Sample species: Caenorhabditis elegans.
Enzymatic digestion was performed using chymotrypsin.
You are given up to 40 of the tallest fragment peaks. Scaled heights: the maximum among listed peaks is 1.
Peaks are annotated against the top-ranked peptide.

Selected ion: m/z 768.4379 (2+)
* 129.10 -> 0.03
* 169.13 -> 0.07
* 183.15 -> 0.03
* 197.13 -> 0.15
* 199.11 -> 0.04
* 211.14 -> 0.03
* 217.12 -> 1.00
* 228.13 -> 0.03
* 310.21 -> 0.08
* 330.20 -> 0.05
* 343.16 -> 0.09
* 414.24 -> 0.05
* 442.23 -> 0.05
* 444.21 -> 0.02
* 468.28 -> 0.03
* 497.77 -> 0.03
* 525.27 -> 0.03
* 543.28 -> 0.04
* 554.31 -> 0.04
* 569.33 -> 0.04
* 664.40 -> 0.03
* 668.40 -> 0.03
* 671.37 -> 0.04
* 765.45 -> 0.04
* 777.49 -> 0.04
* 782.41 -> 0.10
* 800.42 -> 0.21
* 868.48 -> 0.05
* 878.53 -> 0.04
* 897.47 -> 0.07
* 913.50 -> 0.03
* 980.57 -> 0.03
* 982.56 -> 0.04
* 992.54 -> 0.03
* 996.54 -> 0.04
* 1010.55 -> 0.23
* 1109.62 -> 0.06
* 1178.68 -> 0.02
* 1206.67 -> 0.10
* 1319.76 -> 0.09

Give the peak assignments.
169.13 int. PV-CO, 183.15 int. PI-CO, 197.13 int. PV, 199.11 y2-H2O, 211.14 int. PI, 217.12 y2, 228.13 b3, 310.21 int. IPV, 330.20 y3, 343.16 b4, 414.24 a5, 442.23 b5, 468.28 int. KEPI, 525.27 b6-H2O, 543.28 b6, 554.31 b11++, 671.37 b7, 782.41 b8-H2O, 800.42 b8, 897.47 b9, 982.56 a10, 992.54 b10-H2O, 1010.55 b10, 1178.68 a12, 1206.67 b12, 1319.76 b13

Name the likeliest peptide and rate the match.
AGVDVTKEPIPVIPT
Confidence: confident
Could also be: nothing close

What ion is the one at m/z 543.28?
The signal at m/z 543.28 is annotated b6: the first 6 residues (AGVDVT), charge 1+.

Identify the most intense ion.
For m/z 217.12, the assignment is y2: the last 2 residues (PT), charge 1+.